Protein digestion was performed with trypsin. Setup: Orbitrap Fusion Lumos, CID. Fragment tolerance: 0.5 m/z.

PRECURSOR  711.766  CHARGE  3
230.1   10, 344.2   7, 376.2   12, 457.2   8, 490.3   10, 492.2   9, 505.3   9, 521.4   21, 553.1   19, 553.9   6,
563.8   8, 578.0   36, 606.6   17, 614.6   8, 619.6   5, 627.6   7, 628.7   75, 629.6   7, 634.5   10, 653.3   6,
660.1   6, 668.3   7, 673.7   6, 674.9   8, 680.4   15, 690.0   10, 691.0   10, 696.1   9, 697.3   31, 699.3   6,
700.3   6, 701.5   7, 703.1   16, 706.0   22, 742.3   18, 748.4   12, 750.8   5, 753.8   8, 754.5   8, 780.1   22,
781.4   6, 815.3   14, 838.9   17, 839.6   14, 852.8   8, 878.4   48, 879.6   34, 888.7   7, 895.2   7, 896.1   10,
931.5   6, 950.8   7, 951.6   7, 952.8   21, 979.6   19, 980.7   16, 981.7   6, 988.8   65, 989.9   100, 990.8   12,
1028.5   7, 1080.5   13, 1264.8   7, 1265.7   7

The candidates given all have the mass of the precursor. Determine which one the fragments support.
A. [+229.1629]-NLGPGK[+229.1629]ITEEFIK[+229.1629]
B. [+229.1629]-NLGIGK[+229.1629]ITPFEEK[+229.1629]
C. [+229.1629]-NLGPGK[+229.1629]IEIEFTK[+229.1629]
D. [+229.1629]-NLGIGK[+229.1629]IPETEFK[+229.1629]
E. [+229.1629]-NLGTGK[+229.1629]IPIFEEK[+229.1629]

Candidate B. Counting the matched b and y ions gives 7 for A, 18 for B, 10 for C, 13 for D and 12 for E.

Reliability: very high
What each peak is:
628.7 b8++
878.4 y5
578.0 b7++
706.0 prec-H2O+++
521.4 b6++
979.6 y6
838.9 y11++
815.3 b11++
376.2 y1
490.3 y6++
634.5 y3
505.3 y2
457.2 b2
344.2 b1
627.6 b4
781.4 y4
750.8 b10++